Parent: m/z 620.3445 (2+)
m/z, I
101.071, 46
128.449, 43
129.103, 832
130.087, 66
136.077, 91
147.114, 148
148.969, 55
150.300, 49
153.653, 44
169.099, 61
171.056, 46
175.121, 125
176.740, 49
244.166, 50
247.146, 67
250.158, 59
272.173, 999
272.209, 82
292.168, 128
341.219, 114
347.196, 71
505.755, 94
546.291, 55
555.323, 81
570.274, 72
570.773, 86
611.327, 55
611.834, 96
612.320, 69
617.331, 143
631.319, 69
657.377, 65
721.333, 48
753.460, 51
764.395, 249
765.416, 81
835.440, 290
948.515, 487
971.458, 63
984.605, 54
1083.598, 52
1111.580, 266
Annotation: 147.11: y1, 347.20: y3, 546.29: y5, 617.33: y6, 764.40: y7, 835.44: y8, 948.52: y9, 1111.58: y10, 292.17: b2, 765.42: b7, 129.10: y1-H2O, 130.09: y1-NH3, 611.33: parent-H2O++, 611.83: parent-NH3++, 101.07: imm. Q, 136.08: imm. Y
Suggested sequence: KYLAFAAQAEK (very high)
Formula: C58H90N14O16
Error: +6.9 ppm
Explained intensity: 54%
Backbone bonds with an ion: 9 of 10
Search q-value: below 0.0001
Observed mass: 1238.674 Da
Stretches of unproven order: A9-E10

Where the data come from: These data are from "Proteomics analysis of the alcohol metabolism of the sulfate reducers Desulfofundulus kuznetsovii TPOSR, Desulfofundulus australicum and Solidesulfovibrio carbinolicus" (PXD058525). Conditions of this sample: material: cells; genotype: wild type; treatment: electron donor: methanol; dose: 20 mM; medium: sulfate basal medium with cobalt and vitamin B12; time: mid-exponential phase. Protease used: trypsin. These are HCD spectra acquired on Orbitrap Exploris 480.